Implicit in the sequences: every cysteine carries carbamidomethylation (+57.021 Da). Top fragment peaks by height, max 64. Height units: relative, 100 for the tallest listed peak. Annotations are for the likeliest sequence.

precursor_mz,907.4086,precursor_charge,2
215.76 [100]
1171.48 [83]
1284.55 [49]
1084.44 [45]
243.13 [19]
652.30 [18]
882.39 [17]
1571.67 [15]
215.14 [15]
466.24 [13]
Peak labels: 1171.48 y11, 1284.55 y12, 1084.44 y10, 243.13 b2, 652.30 y6, 882.39 y8, 1571.67 y15, 215.14 a2, 466.24 y4
Best candidate: IESAELSSDTEGESFGR
Reliability: 0.90
Formula: C74H116N20O33; Theoretical neutral mass: 1812.8014 Da; Precursor mass error: +0.7 ppm; Explained intensity: 73%; Backbone bonds with an ion: 7 of 16; Protein's organism: Streptococcus mutans; Observed mass: 1812.803 Da; Residues the ladder does not order: I1-E2, S3-E5, S8-D9, T10-E11, G12-E13, S14-R17

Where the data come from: The sample was prepared from Streptococcus mutans serotype C. Experimental condition: material: cytoplasmic membrane; medium: Terleckyj defined medium; genotype: srtA deletion. Proteins were proteolysed with trypsin. MS/MS acquired on Q Exactive HF.